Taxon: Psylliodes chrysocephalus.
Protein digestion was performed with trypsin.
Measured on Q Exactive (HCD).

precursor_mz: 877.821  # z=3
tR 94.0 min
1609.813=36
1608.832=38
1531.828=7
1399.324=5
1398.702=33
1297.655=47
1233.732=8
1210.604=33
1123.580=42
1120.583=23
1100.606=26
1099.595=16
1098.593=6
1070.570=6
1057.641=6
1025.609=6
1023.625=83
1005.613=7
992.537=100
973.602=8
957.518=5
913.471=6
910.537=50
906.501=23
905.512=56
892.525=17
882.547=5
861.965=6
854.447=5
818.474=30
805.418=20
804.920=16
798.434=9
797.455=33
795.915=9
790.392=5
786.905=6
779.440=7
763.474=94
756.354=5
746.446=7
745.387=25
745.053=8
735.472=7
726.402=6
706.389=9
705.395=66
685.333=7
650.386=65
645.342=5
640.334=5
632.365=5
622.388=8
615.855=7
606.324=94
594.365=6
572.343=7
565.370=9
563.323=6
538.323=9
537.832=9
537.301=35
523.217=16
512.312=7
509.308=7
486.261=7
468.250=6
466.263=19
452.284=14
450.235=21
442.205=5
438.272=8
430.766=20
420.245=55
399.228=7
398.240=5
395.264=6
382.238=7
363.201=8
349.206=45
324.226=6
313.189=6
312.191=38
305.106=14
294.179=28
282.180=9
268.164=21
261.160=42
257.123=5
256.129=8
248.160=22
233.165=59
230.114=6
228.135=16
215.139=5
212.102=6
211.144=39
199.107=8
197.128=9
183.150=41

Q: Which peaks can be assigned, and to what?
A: y2 at 248.160 | y3 at 349.206 | y4 at 420.245 | y5 at 606.324 | y6 at 705.395 | y7 at 818.474 | y8 at 905.512 | y9 at 992.537 | y10 at 1123.580 | y11 at 1210.604 | y12 at 1297.655 | y13 at 1398.702 | y15 at 1608.832 | y15++ at 804.920 | b2 at 261.160 | b8 at 797.455 | b9 at 910.537 | b10 at 1023.625 | y15-H2O++ at 795.915 | b8-H2O at 779.440 | b9-H2O at 892.525 | b10-H2O at 1005.613 | a2 at 233.165 | a9 at 882.547 | int LP-CO at 183.150 | int LT-H2O at 197.128 | int PT at 199.107 | int LP at 211.144 | int LT at 215.139 | int PTG at 256.129 | int GPL at 268.164 | int PLA at 282.180 | int LPT-H2O at 294.179 | int LPT at 312.191 | int LLP at 324.226 | int PLAL at 395.264 | int PTGPL at 466.263 | int PTGPLA at 537.301 | y15++ iso1 at 805.418

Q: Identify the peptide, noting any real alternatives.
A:
- FLPTGPLALLPLTSSMSSLVWATTK (prob. 0.99)